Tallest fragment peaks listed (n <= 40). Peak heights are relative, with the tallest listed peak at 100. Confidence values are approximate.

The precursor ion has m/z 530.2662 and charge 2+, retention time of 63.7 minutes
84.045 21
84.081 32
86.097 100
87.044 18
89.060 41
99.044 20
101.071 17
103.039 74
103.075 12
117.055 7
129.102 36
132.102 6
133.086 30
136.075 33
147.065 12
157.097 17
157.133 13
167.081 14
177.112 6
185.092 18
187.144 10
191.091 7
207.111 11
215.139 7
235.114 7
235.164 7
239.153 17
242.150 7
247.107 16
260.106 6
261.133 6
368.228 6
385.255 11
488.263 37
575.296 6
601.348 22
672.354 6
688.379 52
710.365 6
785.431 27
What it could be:
* (-17.03)-QYPSICPRL - 99%
Modifications: cyclisation to pyroglutamate on the N-terminus | Calculated monoisotopic mass: 1058.5219 Da | Error: -3.8 ppm | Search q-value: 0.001 | Organism: Homo sapiens | Neutral mass: 1058.518 Da | Order not fixed by the main ion series: Q1-Y2, P7-R8
Peaks accounted for:
* 86.097 = imm. L/I
* 688.379 = y6
* 488.263 = y4
* 136.075 = imm. Y
* 785.431 = y7
* 601.348 = y5
* 84.045 = a1
* 185.092 = internal PS
* 101.071 = imm. Q
* 157.097 = internal PS-CO
* 247.107 = a2
* 167.081 = internal PS-H2O
* 385.255 = y3
* 132.102 = y1
* 368.228 = y3-NH3

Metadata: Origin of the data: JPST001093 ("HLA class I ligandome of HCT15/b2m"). The sample was sourced from Homo sapiens. Immunopeptidomics study profiling the HLA class I ligandome (peptides presented by HLA class I) of the colorectal cancer cell line HCT15 carrying beta-2-microglobulin (HCT15/b2m). HLA class I complexes were immunoprecipitated with the W6/32 antibody and the eluted peptides analysed by LC-MS/MS; a single run is deposited. HLA class I complexes immunoprecipitated from cells with W6/32 antibody; bound peptides eluted and analysed by LC-MS/MS on a Q Exactive. The experiment did not involve protease digestion of the sample. The measurements were made on Q Exactive.